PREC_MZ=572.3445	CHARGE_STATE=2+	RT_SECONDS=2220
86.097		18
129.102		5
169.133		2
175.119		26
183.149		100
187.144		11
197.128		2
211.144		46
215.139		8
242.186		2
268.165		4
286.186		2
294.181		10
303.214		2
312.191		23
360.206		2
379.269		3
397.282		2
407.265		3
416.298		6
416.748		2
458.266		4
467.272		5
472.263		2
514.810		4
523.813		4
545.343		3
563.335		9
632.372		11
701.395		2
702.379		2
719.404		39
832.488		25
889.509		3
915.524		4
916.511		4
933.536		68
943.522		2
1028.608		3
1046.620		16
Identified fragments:
* 175.119 = y1 +R
* 303.214 = y2 +K
* 416.298 = y3 +L
* 545.343 = y4 +E
* 632.372 = y5 +S
* 719.404 = y6 +S
* 360.206 = y6^2
* 832.488 = y7 +L
* 416.748 = y7^2
* 933.536 = y8 +T
* 467.272 = y8^2
* 1046.620 = y9 +L
* 523.813 = y9^2
* 211.144 = b2 +PL
* 312.191 = b3 +T
* 286.186 = y2-NH3
* 701.395 = y6-H2O
* 702.379 = y6-NH3
* 915.524 = y8-H2O
* 916.511 = y8-NH3
* 458.266 = y8-H2O^2
* 1028.608 = y9-H2O
* 514.810 = y9-H2O^2
* 294.181 = b3-H2O
* 407.265 = b4-H2O
* 183.149 = a2
* 563.335 = p-H2O^2
* 187.144 = internal LT-CO
* 197.128 = internal LT-H2O
* 215.139 = internal LT
* 242.186 = internal LK
* 86.097 = immonium L/I
Likeliest peptide: PLTLSSELKR - good
Modifications: none | Molecular formula: C50H90N14O16 | Monoisotopic mass: 1142.6659 Da | Precursor error: +7.4 ppm | Share of listed intensity explained: 95% | Bond coverage: 9 of 9 | Termini: one end was not made by the enzyme

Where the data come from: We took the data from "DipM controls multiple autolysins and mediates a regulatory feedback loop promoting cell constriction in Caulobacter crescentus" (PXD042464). Taxonomy: Caulobacter vibrioides. Conditions of this sample: strain: NA1000 derivative; material: cells; extract: anti-FLAG co-immunoprecipitation after formaldehyde crosslinking. Proteins were digested with trypsin. The spectra come from Q Exactive Plus, and fragmentation was by HCD.